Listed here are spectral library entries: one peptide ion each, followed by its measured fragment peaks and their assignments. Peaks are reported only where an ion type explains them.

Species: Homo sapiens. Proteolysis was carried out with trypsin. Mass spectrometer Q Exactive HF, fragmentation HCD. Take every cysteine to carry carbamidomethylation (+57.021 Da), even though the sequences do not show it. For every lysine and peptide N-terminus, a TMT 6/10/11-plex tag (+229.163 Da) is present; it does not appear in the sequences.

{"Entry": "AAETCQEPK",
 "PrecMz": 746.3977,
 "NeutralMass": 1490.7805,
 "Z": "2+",
 "peaks": [[230.17, 10000, "intact tag"], [273.21, 1635, "a1"], [301.21, 2018, "b1"], [372.24, 1383, "b2"], [376.28, 3013, "y1"], [473.29, 670, "a3"], [473.33, 7036, "y2"], [501.29, 2224, "b3"], [602.33, 823, "b4"], [862.43, 810, "a6"], [890.42, 1610, "b6"], [991.47, 632, "a7"], [1019.47, 1979, "b7"]]}
Match confidence: 0.99